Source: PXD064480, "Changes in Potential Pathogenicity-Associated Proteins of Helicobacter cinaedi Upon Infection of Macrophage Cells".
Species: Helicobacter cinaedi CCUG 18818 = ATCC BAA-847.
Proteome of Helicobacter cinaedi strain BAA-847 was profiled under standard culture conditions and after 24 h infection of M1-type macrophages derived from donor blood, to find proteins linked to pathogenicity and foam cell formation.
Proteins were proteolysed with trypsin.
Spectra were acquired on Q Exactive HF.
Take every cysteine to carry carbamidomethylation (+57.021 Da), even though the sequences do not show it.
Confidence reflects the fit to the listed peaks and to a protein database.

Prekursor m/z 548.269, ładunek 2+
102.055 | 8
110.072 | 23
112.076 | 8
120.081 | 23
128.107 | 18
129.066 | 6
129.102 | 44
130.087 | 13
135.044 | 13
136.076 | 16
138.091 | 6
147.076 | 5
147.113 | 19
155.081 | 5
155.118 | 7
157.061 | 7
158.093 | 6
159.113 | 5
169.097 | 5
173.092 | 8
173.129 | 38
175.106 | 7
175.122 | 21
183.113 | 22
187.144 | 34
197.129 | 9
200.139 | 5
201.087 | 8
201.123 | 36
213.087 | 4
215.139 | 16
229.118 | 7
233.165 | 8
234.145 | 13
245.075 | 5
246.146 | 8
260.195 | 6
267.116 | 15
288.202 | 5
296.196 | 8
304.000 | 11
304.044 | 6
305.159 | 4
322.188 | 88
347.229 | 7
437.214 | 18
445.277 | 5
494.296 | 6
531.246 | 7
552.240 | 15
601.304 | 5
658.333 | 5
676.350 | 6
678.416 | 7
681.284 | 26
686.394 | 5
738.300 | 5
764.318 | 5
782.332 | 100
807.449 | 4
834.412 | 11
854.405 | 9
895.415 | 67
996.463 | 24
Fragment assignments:
| m/z | ion |
|---|---|
| 175.122 | y1 |
| 322.188 | y2 |
| 437.214 | y3 |
| 552.240 | y4 |
| 681.284 | y5 |
| 782.332 | y6 |
| 895.415 | y7 |
| 996.463 | y8 |
| 201.123 | b2 |
| 158.093 | y1-17 |
| 305.159 | y2-17 |
| 764.318 | y6-18 |
| 183.113 | b2-18 |
| 296.196 | b3-18 |
| 173.129 | a2 |
| 187.144 | int(TI-28) |
| 197.129 | int(TI-18) |
| 215.139 | int(TI) |
| 245.075 | int(ED) |
| 102.055 | Imm-E |
| 120.081 | Imm-F |
Assignment: VTITEDDFR (confidence 99%)
Elemental formula: C47H74N12O18; Intensity explained: 59%; Cleavages seen: 8 of 8; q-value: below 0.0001; Protein's organism: Helicobacter cinaedi; Order not fixed by the main ion series: none